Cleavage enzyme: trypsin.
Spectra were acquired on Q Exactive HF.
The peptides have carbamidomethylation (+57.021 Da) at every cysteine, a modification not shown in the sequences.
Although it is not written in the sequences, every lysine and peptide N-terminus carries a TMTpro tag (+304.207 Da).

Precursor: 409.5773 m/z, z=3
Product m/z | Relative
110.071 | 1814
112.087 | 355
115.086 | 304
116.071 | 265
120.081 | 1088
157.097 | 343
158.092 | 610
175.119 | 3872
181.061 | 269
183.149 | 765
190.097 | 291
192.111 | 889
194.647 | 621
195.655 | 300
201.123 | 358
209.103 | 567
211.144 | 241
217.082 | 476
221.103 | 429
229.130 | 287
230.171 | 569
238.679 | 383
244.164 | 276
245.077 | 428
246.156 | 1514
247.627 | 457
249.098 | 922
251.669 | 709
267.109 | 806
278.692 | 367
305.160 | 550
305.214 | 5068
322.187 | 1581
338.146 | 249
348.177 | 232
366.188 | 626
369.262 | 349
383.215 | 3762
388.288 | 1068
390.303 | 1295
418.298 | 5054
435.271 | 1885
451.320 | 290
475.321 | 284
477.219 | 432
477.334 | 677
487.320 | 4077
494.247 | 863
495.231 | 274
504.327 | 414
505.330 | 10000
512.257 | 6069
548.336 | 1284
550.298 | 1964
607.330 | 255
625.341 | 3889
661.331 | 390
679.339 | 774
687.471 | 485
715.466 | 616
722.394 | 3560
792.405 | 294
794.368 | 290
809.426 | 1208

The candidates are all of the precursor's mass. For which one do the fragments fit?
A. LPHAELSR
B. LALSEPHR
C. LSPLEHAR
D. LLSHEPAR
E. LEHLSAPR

It's C: LSPLEHAR.

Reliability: 0.99
Fragment ions: 175.119 y1, 246.156 y2, 383.215 y3, 192.111 y3++, 512.257 y4, 625.341 y5, 722.394 y6, 809.426 y7, 418.298 b1, 505.330 b2, 715.466 b4, 158.092 y1-NH3, 229.130 y2-NH3, 366.188 y3-NH3, 494.247 y4-H2O, 495.231 y4-NH3, 247.627 y4-H2O++, 607.330 y5-H2O, 792.405 y7-NH3, 487.320 b2-H2O, 390.303 a1, 477.334 a2, 687.471 a4, 183.149 int. PL-CO, 209.103 int. HA, 211.144 int. PL, 249.098 int. EH-H2O, 267.109 int. EH, 338.146 int. EHA, 110.071 imm H, 112.087 imm R-NH3, 305.214 intact tag